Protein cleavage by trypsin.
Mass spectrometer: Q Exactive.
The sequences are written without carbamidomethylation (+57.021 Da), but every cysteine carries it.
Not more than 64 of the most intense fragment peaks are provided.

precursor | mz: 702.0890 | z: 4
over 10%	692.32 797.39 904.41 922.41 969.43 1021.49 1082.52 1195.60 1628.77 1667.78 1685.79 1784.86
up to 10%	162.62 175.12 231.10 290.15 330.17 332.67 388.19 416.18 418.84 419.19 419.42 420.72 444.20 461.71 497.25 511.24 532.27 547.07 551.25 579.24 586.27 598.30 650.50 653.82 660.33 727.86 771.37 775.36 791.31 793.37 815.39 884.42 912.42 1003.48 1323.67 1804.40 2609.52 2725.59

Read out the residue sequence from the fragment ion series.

Precursor m/z = 702.0890, charge = 4+, neutral mass = 2804.327 Da.

The y ladder begins at 19.018 (water plus a proton) and is read from the C-terminus:
y1 175.12: +156.10 = R
y2 290.15: +115.03 = D
y3 419.19: +129.04 = E
y4 532.27: +113.08 = L/I
y5 660.33: +128.06 = Q
y6 797.39: +137.06 = H
y7 912.42: +115.03 = D
y8 969.43: +57.01 = G
y9 1082.52: +113.09 = L/I
y10 1195.60: +113.08 = L/I
y11 1323.67: +128.07 = Q
y 1628.77: +305.10 = a gap (residues unknown)
y 1685.79: +57.02 = G
y 1784.86: +99.07 = V
Last y ion to MH+: 1020.47 = a gap (residues unknown)

b series from the N-terminal end, starting value H+ (1.007):
b 416.18: +415.17 = a gap (residues unknown)
b 579.24: +163.06 = Y
b 692.32: +113.08 = L/I
b 793.37: +101.05 = T
b 922.41: +129.04 = E
b 1021.49: +99.08 = V

Reading, N- to C-terminus: <gap 415.17>YLTEVVG<gap 305.10>QLLGDHQLEDR (unresolved stretches are given as masses). Each L may be isoleucine.

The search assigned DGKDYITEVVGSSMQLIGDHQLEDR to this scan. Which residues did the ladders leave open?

DGKD weighs 415.170, for the gap of 415.17.
SSM weighs 305.105, for the gap of 305.10.
Peptide mass: 2804.329 Da (calculated).

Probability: 0.99
Ions assigned: 175.12 y1, 290.15 y2, 419.19 y3, 532.27 y4, 660.33 y5, 797.39 y6, 912.42 y7, 969.43 y8, 1082.52 y9, 1195.60 y10, 598.30 y10(2+), 1323.67 y11, 727.86 y12(2+), 771.37 y13(2+), 1628.77 y14, 1685.79 y15, 1784.86 y16, 416.18 b4, 579.24 b5, 692.32 b6, 793.37 b7, 922.41 b8, 461.71 b8(2+), 1021.49 b9, 511.24 b9(2+), 653.82 y11-NH3(2+), 1667.78 y15-H2O, 884.42 y16-NH3(2+), 775.36 b7-H2O, 388.19 b7-H2O(2+), 904.41 b8-H2O, 1003.48 b9-H2O, 551.25 a5, 231.10 int(TE), 330.17 int(TEV)